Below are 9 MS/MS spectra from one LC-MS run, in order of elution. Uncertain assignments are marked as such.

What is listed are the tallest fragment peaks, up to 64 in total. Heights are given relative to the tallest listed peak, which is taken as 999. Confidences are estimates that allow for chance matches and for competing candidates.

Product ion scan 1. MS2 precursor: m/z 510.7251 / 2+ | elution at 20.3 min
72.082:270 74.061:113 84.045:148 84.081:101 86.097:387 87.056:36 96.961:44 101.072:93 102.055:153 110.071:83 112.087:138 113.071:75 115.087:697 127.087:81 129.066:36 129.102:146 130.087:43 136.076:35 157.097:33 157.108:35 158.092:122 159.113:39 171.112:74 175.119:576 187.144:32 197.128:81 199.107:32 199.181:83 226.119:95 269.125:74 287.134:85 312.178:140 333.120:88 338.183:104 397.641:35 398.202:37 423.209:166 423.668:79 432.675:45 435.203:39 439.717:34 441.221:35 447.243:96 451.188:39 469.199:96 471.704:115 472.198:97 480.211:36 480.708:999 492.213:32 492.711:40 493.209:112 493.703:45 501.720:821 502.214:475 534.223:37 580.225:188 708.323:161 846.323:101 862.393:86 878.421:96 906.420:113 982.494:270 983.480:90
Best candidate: LLEGEEHR with a calcium ion in place of two protons (+37.947 Da); the site is not settled [good]
Neutral mass: 1019.436 Da
What each peak is: {"501.720": "parent-H2O^2", "175.119": "y_1", "502.214": "parent-NH3^2", "86.097": "imm(L/I)", "580.225": "b_5", "423.209": "y_3-H2O", "102.055": "imm(E)", "84.045": "imm(E-H2O)", "312.178": "y_2", "112.087": "imm(R-NH3)", "158.092": "y_1-NH3", "846.323": "b_7", "199.181": "a_2", "110.071": "imm(H)", "423.668": "b_7^2", "451.188": "b_4", "397.641": "y_6^2", "441.221": "y_3", "157.108": "y_1-H2O"}

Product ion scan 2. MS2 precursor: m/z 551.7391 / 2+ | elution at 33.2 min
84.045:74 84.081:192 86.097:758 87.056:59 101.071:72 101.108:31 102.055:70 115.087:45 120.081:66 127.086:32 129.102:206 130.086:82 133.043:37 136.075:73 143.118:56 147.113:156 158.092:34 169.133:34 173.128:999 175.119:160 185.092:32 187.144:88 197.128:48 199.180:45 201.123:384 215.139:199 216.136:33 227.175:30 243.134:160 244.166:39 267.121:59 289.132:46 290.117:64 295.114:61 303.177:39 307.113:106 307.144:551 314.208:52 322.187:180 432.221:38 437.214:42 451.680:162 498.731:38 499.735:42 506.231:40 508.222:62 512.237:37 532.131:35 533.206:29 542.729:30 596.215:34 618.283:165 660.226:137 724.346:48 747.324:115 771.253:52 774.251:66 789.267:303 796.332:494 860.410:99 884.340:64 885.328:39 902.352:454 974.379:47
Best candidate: SLLESEDC[Carbamidomethyl]K with a sodium ion in place of a proton (+21.982 Da) (unlocalised) [good]
Neutral mass: 1101.464 Da
What each peak is: {"173.128": "a_2", "86.097": "imm(L/I)", "307.144": "y_2", "796.332": "b_7", "902.352": "y_7", "201.123": "b_2", "789.267": "y_6", "129.102": "y_1-H2O", "215.139": "int(LE-CO)", "84.081": "imm(K-NH3)", "451.680": "y_7^2", "243.134": "int(LE)", "147.113": "y_1", "660.226": "y_5", "130.086": "y_1-NH3", "84.045": "imm(E-H2O)", "102.055": "imm(E)", "290.117": "y_2-NH3", "884.340": "y_7-H2O", "508.222": "y_8^2", "771.253": "y_6-H2O", "314.208": "b_3", "289.132": "y_2-H2O", "199.180": "int(LL-CO)", "885.328": "y_7-NH3", "133.043": "imm(C(cam))", "101.108": "imm(K)", "227.175": "int(LL)", "542.729": "parent-H2O^2"}

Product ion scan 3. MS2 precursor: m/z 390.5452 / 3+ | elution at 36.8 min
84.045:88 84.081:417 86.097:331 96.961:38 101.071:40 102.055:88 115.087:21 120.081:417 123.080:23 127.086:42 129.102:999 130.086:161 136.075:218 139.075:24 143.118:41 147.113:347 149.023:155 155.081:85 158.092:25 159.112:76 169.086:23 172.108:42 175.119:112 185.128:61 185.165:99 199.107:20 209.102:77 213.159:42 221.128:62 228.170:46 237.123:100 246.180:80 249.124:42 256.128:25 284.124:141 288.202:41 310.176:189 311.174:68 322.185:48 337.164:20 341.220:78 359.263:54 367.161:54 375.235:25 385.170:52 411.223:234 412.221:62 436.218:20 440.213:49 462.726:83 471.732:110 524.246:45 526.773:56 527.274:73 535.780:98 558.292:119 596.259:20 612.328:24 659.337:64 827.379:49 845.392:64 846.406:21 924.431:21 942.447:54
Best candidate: VKPGETFTYK [firm]
Modifications: none
Formula: C55H84N12O16
Precursor mass error: +0.8 ppm
Cleavages seen: 8 of 9
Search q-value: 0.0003
Protein: Ferroxidase HEPHL1 (HEPHL1, Q6MZM0)
Neutral mass: 1168.614 Da
Cleavage: one end was not made by the enzyme
What each peak is: {"129.102": "y_1-H2O", "84.081": "imm(K-NH3)", "120.081": "imm(F)", "147.113": "y_1", "411.223": "y_3", "136.075": "imm(Y)", "310.176": "y_2", "130.086": "y_1-NH3", "284.124": "int(PGE)", "558.292": "y_4", "471.732": "y_8^2", "535.780": "y_9^2", "84.045": "imm(E-H2O)", "102.055": "imm(E)", "462.726": "y_8-H2O^2", "527.274": "y_9-H2O^2 isotope", "659.337": "y_5", "845.392": "y_7", "412.221": "int(KPGE)", "526.773": "y_9-H2O^2", "942.447": "y_8", "385.170": "int(PGET)", "228.170": "b_2", "612.328": "b_6"}

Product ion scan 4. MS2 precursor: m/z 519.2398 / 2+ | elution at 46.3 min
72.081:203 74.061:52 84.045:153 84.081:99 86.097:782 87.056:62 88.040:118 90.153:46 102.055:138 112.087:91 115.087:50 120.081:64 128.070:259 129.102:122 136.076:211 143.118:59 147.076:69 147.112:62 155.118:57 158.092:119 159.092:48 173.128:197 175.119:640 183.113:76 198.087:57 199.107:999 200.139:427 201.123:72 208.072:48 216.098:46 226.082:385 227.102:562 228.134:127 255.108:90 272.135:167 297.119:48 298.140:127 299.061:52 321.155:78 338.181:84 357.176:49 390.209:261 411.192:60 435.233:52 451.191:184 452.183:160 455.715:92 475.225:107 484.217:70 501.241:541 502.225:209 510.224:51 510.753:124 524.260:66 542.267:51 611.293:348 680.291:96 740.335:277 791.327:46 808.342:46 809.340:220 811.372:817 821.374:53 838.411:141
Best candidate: [Delta:H(2)C(2)]-AEAESWYR [fair]
Neutral mass: 1036.465 Da
What each peak is: {"199.107": "a_2", "811.372": "y_6", "175.119": "y_1", "227.102": "b_2", "611.293": "y_4", "740.335": "y_5", "136.076": "imm(Y)", "84.045": "imm(E-H2O)", "102.055": "imm(E)", "298.140": "b_3", "158.092": "y_1-NH3", "112.087": "imm(R-NH3)", "338.181": "y_2", "321.155": "y_2-NH3", "524.260": "y_3", "159.092": "imm(W)"}

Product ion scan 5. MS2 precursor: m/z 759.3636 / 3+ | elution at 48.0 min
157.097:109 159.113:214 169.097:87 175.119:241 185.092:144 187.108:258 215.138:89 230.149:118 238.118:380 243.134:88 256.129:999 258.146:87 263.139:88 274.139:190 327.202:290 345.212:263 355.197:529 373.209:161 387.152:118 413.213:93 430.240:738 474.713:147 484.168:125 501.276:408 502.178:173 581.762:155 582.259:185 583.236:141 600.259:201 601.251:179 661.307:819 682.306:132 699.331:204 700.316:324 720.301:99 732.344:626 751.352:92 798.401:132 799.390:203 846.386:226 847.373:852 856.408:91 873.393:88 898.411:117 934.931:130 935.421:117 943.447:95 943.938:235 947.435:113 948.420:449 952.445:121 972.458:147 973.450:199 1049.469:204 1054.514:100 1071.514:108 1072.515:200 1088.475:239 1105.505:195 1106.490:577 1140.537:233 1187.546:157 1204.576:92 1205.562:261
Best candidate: VSSVPSNSN[Deamidated]VVVGTTN[Deamidated]AC[Carbamidomethyl]APSAR [tentative]; or VSSVPSN[Deamidated]SNVVVGTTN[Deamidated]AC[Carbamidomethyl]APSAR [tentative]
The fragments leave the site open.
Protein: Keratin, type II cuticular Hb6 (KRT86, O43790)
Neutral mass: 2275.069 Da
What each peak is, taking the likeliest candidate: {"256.129": "b_3-H2O", "847.373": "y_8", "661.307": "y_6", "430.240": "y_4", "732.344": "y_7", "1106.490": "y_11", "355.197": "b_4-H2O", "948.420": "y_9", "501.276": "y_5", "345.212": "a_4", "1205.562": "y_12", "187.108": "b_2", "175.119": "y_1", "1088.475": "y_11-H2O", "943.938": "y_19-NH3^2", "159.113": "a_2", "1049.469": "y_10", "600.259": "int(PSNSN[Deamidated]V)", "274.139": "b_3", "373.209": "b_4", "1187.546": "y_12-H2O", "972.458": "b_10", "474.713": "y_9^2", "185.092": "int(PS)", "952.445": "y_19^2", "157.097": "int(VG)", "943.447": "y_19-H2O^2", "413.213": "y_4-NH3", "751.352": "y_15-NH3^2", "873.393": "b_9", "169.097": "b_2-H2O", "258.146": "int(VGT)"}

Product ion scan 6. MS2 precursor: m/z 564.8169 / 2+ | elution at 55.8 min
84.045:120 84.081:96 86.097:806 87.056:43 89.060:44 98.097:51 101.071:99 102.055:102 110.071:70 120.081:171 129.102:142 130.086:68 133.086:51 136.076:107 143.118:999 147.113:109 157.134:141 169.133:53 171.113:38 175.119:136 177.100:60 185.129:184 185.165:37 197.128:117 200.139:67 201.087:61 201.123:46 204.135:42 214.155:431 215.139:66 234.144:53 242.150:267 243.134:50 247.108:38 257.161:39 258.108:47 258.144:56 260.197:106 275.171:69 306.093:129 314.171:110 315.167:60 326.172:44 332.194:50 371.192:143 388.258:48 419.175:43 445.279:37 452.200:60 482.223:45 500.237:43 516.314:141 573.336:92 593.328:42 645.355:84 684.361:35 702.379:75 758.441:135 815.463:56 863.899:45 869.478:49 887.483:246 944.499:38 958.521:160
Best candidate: [Carbamidomethyl]-LAELEGALQK [fair]
Neutral mass: 1127.619 Da
What each peak is: {"143.118": "a_1", "86.097": "imm(L/I)", "214.155": "a_2", "242.150": "b_2", "887.483": "y_8", "185.129": "int(AL)", "958.521": "y_9", "371.192": "b_3", "129.102": "y_1-H2O", "157.134": "int(AL-CO)", "516.314": "y_5", "758.441": "y_7", "84.045": "imm(E-H2O)", "314.171": "int(AEL)", "147.113": "y_1", "102.055": "imm(E)", "101.071": "imm(Q)", "84.081": "imm(K-NH3)", "645.355": "y_6", "275.171": "y_2", "130.086": "y_1-NH3", "215.139": "int(EL-CO)", "201.087": "int(AE)", "258.144": "y_2-NH3", "243.134": "int(EL)", "869.478": "y_8-H2O", "388.258": "y_3", "258.108": "int(EGA)", "257.161": "y_2-H2O", "171.113": "b_1"}

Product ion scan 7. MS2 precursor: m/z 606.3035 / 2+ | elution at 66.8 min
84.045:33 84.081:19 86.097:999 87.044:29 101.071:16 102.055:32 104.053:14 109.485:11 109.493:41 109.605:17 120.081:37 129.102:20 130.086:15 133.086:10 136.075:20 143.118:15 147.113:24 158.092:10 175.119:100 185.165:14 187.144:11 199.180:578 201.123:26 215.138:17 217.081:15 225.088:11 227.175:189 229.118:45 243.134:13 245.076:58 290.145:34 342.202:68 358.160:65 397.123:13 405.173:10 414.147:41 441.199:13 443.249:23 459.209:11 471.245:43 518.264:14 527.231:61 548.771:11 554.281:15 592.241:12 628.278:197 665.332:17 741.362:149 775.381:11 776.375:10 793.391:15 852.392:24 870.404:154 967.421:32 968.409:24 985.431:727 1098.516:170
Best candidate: no confident match
Neutral mass: 1210.592 Da

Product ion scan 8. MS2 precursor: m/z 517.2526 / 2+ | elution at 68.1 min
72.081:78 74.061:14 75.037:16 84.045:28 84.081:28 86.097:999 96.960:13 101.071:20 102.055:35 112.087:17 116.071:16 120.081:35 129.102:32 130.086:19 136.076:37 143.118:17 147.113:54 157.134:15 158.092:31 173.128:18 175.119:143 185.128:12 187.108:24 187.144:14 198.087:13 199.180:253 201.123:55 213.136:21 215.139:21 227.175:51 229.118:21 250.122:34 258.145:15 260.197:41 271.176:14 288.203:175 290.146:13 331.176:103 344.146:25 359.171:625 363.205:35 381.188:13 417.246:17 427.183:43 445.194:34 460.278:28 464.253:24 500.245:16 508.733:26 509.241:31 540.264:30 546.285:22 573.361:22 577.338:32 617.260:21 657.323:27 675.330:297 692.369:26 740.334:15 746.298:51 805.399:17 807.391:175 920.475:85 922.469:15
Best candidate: N[Deamidated]LMQQ[Deamidated]ELR [tentative]; or NLMQ[Deamidated]Q[Deamidated]ELR [speculative]
The fragments leave the site open.
Protein: Microtubule cross-linking factor 1 (MTCL1, Q9Y4B5)
Neutral mass: 1032.491 Da
What each peak is, taking the likeliest candidate: {"86.097": "imm(L/I)", "288.203": "y_2", "175.119": "y_1", "201.123": "a_2", "746.298": "b_6", "102.055": "imm(E)", "158.092": "y_1-NH3", "84.045": "imm(E-H2O)", "657.323": "y_5-NH3", "546.285": "y_4", "229.118": "b_2", "617.260": "b_5", "101.071": "imm(Q)", "417.246": "y_3", "112.087": "imm(R-NH3)", "271.176": "y_2-NH3"}

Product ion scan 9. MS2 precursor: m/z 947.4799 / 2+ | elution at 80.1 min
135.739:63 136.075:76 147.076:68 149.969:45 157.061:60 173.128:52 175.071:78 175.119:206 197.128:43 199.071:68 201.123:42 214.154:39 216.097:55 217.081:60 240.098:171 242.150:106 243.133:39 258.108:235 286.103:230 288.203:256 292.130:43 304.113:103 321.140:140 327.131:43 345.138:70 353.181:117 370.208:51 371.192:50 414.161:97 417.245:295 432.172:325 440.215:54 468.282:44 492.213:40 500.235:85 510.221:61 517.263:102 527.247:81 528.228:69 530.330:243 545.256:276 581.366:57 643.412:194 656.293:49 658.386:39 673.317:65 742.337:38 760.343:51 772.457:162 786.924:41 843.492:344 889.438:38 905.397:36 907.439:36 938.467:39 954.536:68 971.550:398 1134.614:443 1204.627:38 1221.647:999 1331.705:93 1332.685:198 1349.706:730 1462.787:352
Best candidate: SSEQLQSYQAEIIELR [firm]
Modifications: none
Formula: C81H132N22O30
Precursor mass error: -1.4 ppm
Cleavages seen: 14 of 15
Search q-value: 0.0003
Neutral mass: 1892.945 Da
Cleavage: one end was not made by the enzyme
What each peak is: {"1221.647": "y_10", "1349.706": "y_11", "1134.614": "y_9", "971.550": "y_8", "1462.787": "y_12", "843.492": "y_7", "432.172": "b_4", "417.245": "y_3", "545.256": "b_5", "288.203": "y_2", "530.330": "y_4", "258.108": "int(EQ)", "286.103": "b_3-H2O", "175.119": "y_1", "1332.685": "y_11-NH3", "643.412": "y_5", "240.098": "int(EQ-H2O)", "772.457": "y_6", "353.181": "int(EQL-H2O)", "242.150": "int(QL)", "304.113": "b_3", "517.263": "a_5", "414.161": "b_4-H2O", "1331.705": "y_11-H2O", "527.247": "b_5-H2O", "175.071": "b_2", "136.075": "imm(Y)", "345.138": "int(SEQ)", "528.228": "b_5-NH3", "147.076": "a_2", "199.071": "int(SE-H2O)", "673.317": "b_6", "157.061": "b_2-H2O", "217.081": "int(SE)", "216.097": "int(QS)", "760.343": "b_7", "370.208": "int(QLQ)", "371.192": "int(EQL)", "656.293": "b_6-NH3", "292.130": "int(YQ)", "327.131": "int(SEQ-H2O)", "786.924": "y_13-H2O^2", "214.154": "int(QL-CO)", "243.133": "int(EI)", "938.467": "parent-H2O^2", "742.337": "b_7-H2O", "1204.627": "y_10-NH3", "905.397": "b_8-H2O"}

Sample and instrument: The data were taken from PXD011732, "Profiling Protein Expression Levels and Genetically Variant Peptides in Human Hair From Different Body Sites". The sample analysed here came from Homo sapiens. Proteolysis: trypsin. Mass spectrometer Q Exactive, fragmentation HCD.